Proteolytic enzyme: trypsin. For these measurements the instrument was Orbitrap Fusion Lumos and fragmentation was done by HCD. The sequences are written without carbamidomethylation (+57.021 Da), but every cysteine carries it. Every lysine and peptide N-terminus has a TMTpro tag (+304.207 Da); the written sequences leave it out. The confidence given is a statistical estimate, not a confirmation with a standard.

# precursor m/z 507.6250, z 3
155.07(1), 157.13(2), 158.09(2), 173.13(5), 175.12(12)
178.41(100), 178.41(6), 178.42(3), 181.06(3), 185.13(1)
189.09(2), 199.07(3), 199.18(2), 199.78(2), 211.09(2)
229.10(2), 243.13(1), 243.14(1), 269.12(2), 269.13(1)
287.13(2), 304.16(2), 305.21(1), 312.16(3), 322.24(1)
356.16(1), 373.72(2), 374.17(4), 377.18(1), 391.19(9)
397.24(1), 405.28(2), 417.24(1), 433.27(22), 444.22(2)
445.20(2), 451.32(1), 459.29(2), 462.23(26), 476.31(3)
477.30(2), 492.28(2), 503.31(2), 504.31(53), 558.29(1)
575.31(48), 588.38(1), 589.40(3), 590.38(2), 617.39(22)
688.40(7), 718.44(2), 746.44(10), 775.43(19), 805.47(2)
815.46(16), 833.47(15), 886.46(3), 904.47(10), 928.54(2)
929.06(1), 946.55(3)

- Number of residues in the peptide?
  Peptide length = 11 residues.

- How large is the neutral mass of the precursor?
  The neutral mass is 1519.853 Da, from (m/z − 1.00728) × 3.

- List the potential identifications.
  #1 QALESILASER | 0.99

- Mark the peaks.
    157.13 internal-AL-CO
  158.09 y1-NH3+
  175.12 y1+
  185.13 internal-AL
  243.13 internal-LE
  287.13 y2-NH3+
  304.16 y2+
  305.21 cleaved tag
  374.17 y3-NH3+
  391.19 y3+
  405.28 a1+
  433.27 b1+
  444.22 y4-H2O+
  445.20 y4-NH3+
  462.23 y4+
  476.31 a2+
  504.31 b2+
  558.29 y5-NH3+
  575.31 y5+
  589.40 a3+
  617.39 b3+
  688.40 y6+
  718.44 a4+
  746.44 b4+
  775.43 y7+
  805.47 a5+
  815.46 b5-H2O+
  833.47 b5+
  886.46 y8-H2O+
  904.47 y8+
  928.54 b6-H2O+
  946.55 b6+

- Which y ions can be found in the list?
  y1, y2, y3, y4, y5, y6, y7 and y8.